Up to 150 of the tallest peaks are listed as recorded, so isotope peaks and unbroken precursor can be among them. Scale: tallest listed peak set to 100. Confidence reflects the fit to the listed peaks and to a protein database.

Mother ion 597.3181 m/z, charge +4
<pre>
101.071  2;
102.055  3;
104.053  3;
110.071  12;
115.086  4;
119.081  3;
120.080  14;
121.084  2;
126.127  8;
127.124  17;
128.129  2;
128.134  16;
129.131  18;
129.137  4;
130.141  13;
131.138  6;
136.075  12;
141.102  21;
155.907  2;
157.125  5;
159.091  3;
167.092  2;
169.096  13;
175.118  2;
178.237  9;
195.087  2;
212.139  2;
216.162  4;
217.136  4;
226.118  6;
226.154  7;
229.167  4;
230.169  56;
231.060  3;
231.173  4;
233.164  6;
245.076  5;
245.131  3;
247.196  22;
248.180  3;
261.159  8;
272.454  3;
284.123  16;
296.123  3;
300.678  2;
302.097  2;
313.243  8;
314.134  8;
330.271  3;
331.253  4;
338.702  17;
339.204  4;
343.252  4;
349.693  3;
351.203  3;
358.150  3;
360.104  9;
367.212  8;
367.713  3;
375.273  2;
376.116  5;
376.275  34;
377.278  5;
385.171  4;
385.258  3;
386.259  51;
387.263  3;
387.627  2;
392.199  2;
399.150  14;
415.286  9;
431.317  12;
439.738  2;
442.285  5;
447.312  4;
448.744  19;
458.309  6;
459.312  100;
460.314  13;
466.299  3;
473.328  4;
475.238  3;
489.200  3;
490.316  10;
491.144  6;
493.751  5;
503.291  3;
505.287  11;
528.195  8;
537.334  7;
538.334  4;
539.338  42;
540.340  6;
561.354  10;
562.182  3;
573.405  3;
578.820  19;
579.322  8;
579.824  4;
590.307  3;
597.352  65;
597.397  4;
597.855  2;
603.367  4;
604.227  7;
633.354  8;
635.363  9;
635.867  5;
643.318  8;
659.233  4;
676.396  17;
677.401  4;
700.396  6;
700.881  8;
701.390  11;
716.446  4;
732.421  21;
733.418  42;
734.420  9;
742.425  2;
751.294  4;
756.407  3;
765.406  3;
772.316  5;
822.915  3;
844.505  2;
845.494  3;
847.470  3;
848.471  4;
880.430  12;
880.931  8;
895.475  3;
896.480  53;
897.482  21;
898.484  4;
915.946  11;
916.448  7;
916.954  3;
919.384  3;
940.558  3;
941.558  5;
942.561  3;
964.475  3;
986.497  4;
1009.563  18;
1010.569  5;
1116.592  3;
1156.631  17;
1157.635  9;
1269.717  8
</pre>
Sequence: TK(tmt)PADDEMLFIYGHYK(tmt) (confidence 99%)
Modified residues: a TMT 6/10/11-plex tag on K2 and a TMT 6/10/11-plex tag on K16; Formula: C105[13C]8H170N22[15N]2O30S; Monoisotopic mass: 2385.2444 Da; Error: -0.5 ppm; Explained intensity: 68%; Cleavages seen: 14 of 15; From protein: Acyl-CoA-binding protein (REEP5, A0ABI7WN12); Protein positions: 108-123; Measured neutral mass: 2385.243 Da; Residues whose order the peaks leave open: T1-K2
Identified fragments: 102.055 immonium E | 104.053 immonium M | 110.071 immonium H | 120.080 immonium F | 121.084 immonium F 13C | 126.127 tag reporter | 127.124 tag reporter | 128.129 tag reporter | 128.134 tag reporter | 129.131 tag reporter | 129.137 tag reporter | 130.141 tag reporter | 131.138 tag reporter | 136.075 immonium Y | 141.102 internal PA-CO | 167.092 internal GH-CO | 169.096 internal PA | 195.087 internal GH | 217.136 internal ML-CO | 230.169 whole tag | 231.060 internal DD | 231.173 whole tag 13C | 233.164 internal LF-CO | 245.076 internal DE | 245.131 internal ML | 261.159 internal LF | 284.123 internal PAD | 302.097 internal ADD | 338.702 y(3)++ | 339.204 y(3)++ 13C | 358.150 internal YGH | 360.104 internal DDE | 367.212 y(4)++ | 367.713 y(4)++ 13C | 376.116 internal DEM | 376.275 y(1) | 377.278 y(1) 13C | 392.199 internal MLF | 399.150 internal PADD | 431.317 a(2) | 442.285 b(2)-NH3 | 448.744 y(5)++ | 459.312 b(2) | 460.314 b(2) 13C | 489.200 internal DEML | 491.144 internal DDEM | 493.751 b(7)++ | 505.287 y(6)++ | 528.195 internal PADDE | 539.338 y(2) | 540.340 y(2) 13C | 578.820 y(7)++ | 579.322 y(7)++ 13C | 579.824 y(7)++ 13C2 | 635.363 y(8)++ | 635.867 y(8)++ 13C | 643.318 y(14)+++ | 659.233 internal PADDEM | 676.396 y(3) | 677.401 y(3) 13C | 700.881 y(9)++ | 733.418 y(4) | 734.420 y(4) 13C | 742.425 b(5) | 765.406 y(10)++ | 822.915 y(11)++ | 880.430 y(12)++ | 880.931 y(12)++ 13C | 896.480 y(5) | 897.482 y(5) 13C | 898.484 y(5) 13C2 | 915.946 y(13)++ | 916.448 y(13)++ 13C | 916.954 y(13)++ 13C2 | 964.475 y(14)++ | 986.497 b(7) | 1009.563 y(6) | 1010.569 y(6) 13C | 1156.631 y(7) | 1157.635 y(7) 13C | 1269.717 y(8)

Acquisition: This sample is of Felis catus origin. Digest: trypsin. The instrument used was Orbitrap Fusion Lumos.